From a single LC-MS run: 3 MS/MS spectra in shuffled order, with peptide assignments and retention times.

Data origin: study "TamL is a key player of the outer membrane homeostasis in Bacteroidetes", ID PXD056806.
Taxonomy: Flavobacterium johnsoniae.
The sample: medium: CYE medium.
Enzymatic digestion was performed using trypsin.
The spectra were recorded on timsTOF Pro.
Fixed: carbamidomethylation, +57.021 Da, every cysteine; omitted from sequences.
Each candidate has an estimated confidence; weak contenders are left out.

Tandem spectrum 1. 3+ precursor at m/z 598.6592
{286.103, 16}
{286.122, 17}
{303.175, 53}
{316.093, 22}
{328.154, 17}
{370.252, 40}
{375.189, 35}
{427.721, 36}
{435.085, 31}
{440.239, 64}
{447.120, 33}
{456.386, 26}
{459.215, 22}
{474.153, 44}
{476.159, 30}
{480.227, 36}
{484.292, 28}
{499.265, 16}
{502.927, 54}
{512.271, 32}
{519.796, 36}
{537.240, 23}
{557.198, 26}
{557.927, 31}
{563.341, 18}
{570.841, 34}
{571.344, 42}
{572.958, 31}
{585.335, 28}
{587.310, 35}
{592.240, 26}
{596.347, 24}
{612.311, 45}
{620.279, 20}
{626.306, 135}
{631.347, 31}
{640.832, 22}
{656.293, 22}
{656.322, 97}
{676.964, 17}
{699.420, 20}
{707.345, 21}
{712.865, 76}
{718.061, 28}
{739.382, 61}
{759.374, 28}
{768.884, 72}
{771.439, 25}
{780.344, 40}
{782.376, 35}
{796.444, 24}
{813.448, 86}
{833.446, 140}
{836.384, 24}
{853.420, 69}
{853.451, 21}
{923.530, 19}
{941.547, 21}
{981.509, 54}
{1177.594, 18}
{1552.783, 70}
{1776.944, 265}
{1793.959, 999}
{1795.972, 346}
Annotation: y2 (303.175), b3 (370.252), y3 (440.239), y4-NH3 (480.227), y5 (626.306), y11²⁺ (656.322), y12²⁺ (712.865), y6 (739.382), b7 (813.448), y14²⁺ (833.446), y7 (853.420), b8-H2O (923.530), b8 (941.547), y8 (981.509), y13 (1552.783), parent (1793.959)
Likeliest peptide: KIQINTDKNIEGHQR
Certainty: 0.99
Other possibilities: none found
tR = 14.3 min

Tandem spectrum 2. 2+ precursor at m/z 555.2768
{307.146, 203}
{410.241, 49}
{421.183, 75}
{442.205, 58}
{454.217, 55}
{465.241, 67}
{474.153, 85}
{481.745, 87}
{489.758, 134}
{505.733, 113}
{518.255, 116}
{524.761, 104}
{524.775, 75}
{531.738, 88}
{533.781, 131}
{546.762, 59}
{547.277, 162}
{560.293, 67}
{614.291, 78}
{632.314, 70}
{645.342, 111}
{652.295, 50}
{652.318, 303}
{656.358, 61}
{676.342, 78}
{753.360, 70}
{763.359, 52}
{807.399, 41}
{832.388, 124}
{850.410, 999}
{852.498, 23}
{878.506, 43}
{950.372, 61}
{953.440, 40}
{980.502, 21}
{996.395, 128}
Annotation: y2 (307.146), y3 (454.217), y8²⁺ (489.758), parent-NH3²⁺ (546.762), y5 (652.318), y6 (753.360), y7-H2O (832.388), y7 (850.410)
Likeliest peptide: MKPTPTFCK
Certainty: 0.99
Other possibilities: none found
tR = 17.7 min

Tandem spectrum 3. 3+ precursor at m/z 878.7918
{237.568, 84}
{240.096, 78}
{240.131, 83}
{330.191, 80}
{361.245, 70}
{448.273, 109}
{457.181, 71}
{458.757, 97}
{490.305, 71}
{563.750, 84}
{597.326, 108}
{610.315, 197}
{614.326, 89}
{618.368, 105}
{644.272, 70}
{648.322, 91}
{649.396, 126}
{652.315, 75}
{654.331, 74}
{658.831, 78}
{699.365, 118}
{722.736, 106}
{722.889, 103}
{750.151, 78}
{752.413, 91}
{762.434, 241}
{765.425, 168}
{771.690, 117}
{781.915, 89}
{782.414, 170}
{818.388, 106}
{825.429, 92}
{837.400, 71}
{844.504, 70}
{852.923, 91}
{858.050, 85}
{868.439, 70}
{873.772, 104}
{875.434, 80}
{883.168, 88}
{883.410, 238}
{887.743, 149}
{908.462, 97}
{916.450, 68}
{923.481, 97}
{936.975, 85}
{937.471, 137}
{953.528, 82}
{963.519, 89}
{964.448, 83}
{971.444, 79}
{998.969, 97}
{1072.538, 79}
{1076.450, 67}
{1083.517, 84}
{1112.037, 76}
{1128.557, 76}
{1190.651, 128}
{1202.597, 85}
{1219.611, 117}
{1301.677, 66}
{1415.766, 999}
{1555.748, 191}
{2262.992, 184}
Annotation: y3 (361.245), y4 (448.273), b4 (490.305), b10²⁺ (610.315), b5 (618.368), b11²⁺ (658.831), y12-H2O²⁺ (699.365), y7 (762.434), b6 (765.425), y13²⁺ (781.915), y14²⁺ (825.429), b15²⁺ (936.975), b15²⁺ 13C (937.471), b9 (1072.538), b19-H2O²⁺ (1128.557), y10 (1190.651), b10-NH3 (1202.597), b10 (1219.611), y11-NH3 (1301.677), y12 (1415.766), b13-H2O (1555.748)
Likeliest peptide: FKTIQFGYSFPQEWINSISLTK
Certainty: 0.99
Other possibilities: none found
tR = 80.5 min